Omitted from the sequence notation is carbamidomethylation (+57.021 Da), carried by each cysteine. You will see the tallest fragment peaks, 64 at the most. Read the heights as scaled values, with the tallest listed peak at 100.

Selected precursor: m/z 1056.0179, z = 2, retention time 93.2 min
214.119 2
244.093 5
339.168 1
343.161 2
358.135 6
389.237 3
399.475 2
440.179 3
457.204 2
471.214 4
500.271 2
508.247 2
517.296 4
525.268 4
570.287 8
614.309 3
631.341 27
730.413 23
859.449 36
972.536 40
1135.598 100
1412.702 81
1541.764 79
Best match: VNENLENYYLEVNQLEK
Reliability: 0.99
Modifications: none; Formula: C93H143N23O33; Error: -0.3 ppm; Bonds covered: 12 of 16; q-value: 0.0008; Organism: Homo sapiens; Measured neutral mass: 2110.021 Da; Peptide ends: one end was not made by the enzyme
Explained peaks:
b2	214.119
internal-NE	244.093
b3	343.161
internal-NEN	358.135
y3	389.237
b4-NH3	440.179
b4	457.204
y4-NH3	500.271
y4	517.296
b5	570.287
y5-NH3	614.309
y5	631.341
y6	730.413
y7	859.449
y8	972.536
y9	1135.598
y11	1412.702
y12	1541.764

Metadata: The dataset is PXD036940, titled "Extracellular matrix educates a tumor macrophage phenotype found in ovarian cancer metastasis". The specimen is from Homo sapiens. The study asks whether the tumor extracellular matrix directly educates tumor-associated macrophage phenotypes in ovarian cancer omental metastasis. Patient metastatic tissues were decellularized, and their ECM composition was profiled by ECM-focused proteomics; these profiles were grouped into ECM composition groups and related to disease score and immune cell counts. Monocytes were then cultured on the decellularized tissues. The sample: clinical group: ovarian cancer metastasis; extract: ECM enrichment, urea solubilization, trypsin digest. Peptides were produced with trypsin as the protease. Instrument used: Q Exactive.